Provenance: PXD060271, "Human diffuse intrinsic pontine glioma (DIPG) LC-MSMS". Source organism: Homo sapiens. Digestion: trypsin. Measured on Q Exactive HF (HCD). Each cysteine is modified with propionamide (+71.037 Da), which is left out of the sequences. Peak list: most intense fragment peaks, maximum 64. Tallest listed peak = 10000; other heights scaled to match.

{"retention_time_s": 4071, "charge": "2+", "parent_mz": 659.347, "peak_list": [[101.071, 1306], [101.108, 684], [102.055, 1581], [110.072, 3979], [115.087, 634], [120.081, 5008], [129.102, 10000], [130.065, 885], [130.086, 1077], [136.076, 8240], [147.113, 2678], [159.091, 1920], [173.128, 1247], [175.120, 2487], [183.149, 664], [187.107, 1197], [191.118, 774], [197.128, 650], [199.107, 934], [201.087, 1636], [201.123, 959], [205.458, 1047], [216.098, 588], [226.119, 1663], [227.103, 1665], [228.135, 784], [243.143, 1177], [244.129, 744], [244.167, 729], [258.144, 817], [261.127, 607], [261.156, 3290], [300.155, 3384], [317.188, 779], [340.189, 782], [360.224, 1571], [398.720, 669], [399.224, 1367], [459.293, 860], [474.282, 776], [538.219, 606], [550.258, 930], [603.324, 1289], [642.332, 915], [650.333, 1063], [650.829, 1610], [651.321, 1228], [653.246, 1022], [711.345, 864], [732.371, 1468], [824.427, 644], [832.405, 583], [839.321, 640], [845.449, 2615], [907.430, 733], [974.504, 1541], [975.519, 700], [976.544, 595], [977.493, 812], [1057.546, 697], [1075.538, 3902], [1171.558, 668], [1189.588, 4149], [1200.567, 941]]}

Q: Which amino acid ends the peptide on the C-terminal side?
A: Arginine, R.

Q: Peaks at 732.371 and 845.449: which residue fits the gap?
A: The separation is 113.078, consistent with leucine or isoleucine (L/I) at residue mass 113.084.

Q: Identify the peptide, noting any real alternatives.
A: KNTELEEWLR
Est. probability: 0.99

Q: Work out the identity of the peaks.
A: 101.11 = a1 | 102.06 = immonium E | 159.09 = immonium W | 175.12 = y1 | 226.12 = b2-NH3 | 243.14 = b2 | 474.28 = y3 | 603.32 = y4 | 650.33 = precursor-H2O²⁺ | 650.83 = precursor-NH3²⁺ | 732.37 = y5 | 845.45 = y6 | 974.50 = y7 | 1057.55 = y8-H2O | 1075.54 = y8 | 1171.56 = y9-H2O | 1189.59 = y9

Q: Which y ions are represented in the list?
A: y1, y3, y4, y5, y6, y7, y8 and y9.

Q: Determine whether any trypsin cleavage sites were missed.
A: 1 missed: after K1.

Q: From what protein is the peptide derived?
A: Nibrin (NBN, O60934), residues 715 to 724.